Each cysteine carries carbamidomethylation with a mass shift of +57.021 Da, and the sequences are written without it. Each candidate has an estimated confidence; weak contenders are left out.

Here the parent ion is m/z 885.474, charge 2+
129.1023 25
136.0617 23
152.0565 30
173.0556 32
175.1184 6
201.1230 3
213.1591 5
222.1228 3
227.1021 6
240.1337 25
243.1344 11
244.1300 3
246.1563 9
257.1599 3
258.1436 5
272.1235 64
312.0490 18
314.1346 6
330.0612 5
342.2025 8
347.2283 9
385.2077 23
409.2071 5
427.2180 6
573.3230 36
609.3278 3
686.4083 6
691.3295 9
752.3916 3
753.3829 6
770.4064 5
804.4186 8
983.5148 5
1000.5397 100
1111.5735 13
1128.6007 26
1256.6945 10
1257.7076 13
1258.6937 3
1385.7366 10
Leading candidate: [Carbamyl]-EVLEKQPVLSQTEAR
Conf.: confident, 99%
Mods: carbamylation on the N-terminus; Chemical formula: C75H128N22O27; Calculated mass: 1768.9319 Da; Intensity explained: 69%; Cleavages seen: 10 of 14; Protein match: Proteasome subunit beta type-4 (PSMB4, P28070); Position in protein: 197-211
Annotation:
175.1184,y(1)
246.1563,y(2)
691.3295,y(6)
804.4186,y(7)
1000.5397,y(9)
1128.6007,y(10)
1256.6945,y(11)
1385.7366,y(12)
173.0556,b(1)
272.1235,b(2)
385.2077,b(3)
770.4064,b(6)
983.5148,y(9)-NH3
1111.5735,y(10)-NH3
752.3916,b(6)-H2O
753.3829,b(6)-NH3
244.1300,a(2)
201.1230,internal LS
213.1591,internal VL
240.1337,internal EK-H2O
243.1344,internal LE
257.1599,internal KQ
258.1436,internal EK
342.2025,internal VLE
1257.7076,y(11) isotope

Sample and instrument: Organism(s): Homo sapiens. Conditions of this sample: material: lung tissue; clinical group: lung squamous cell carcinoma tumor; method: label-free LC-MS/MS, Q Exactive, basic reversed-phase fractionation; fraction: bRPLC fraction 05. Enzyme: trypsin. Fragmentation: HCD.